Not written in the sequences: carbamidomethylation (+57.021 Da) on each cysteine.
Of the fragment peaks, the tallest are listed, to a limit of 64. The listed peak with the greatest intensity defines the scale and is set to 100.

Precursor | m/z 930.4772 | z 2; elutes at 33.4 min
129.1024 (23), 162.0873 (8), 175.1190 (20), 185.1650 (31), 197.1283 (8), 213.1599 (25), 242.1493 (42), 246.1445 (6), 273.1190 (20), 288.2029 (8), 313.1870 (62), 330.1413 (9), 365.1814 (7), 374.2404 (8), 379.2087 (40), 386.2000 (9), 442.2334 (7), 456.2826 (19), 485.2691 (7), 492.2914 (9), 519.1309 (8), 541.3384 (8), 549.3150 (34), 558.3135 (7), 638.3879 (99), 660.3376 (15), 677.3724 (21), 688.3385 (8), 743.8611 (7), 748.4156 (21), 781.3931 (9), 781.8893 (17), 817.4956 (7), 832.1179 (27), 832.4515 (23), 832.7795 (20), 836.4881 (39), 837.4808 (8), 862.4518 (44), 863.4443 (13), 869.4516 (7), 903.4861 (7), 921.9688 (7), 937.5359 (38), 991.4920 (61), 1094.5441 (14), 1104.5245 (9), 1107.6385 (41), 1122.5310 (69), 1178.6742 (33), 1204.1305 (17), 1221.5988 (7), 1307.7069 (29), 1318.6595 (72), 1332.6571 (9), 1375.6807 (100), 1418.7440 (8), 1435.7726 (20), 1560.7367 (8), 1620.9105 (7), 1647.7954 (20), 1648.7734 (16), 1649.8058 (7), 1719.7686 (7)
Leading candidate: LVSGQGPVMENAQGLGFR
ID confidence: 99%
Chemical formula: C80H130N24O25S
Theoretical neutral mass: 1858.9360 Da
Share of listed intensity explained: 49%
Backbone bonds with an ion: 14 of 17
Species: Homo sapiens
Neutral mass: 1858.940 Da
Order not shown by the fragments: L1-V2, G4-Q5, G16-F17
Peak identities:
y1: 175.1190
y3: 379.2087
y4: 492.2914
y5: 549.3150
y6: 677.3724
y7: 748.4156
y8: 862.4518
y9: 991.4920
y10: 1122.5310
y11: 1221.5988
y12: 1318.6595
y13: 1375.6807
y13++: 688.3385
y15: 1560.7367
y16: 1647.7954
b2: 213.1599
b5: 485.2691
b9: 869.4516
y6-NH3: 660.3376
y10-H2O: 1104.5245
y14-NH3++: 743.8611
b11-H2O: 1094.5441
a2: 185.1650
precursor-NH3++: 921.9688
int PV: 197.1283
int SGQ: 273.1190
int SGQG: 330.1413

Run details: The sample is from Homo sapiens. The sample: run type: fraction series; strain: MHCC97H; material: cells; health: hepatocellular carcinoma; method: Q Exactive, data-dependent LC-MS/MS; fraction: fraction 11. The method of fragmentation was HCD.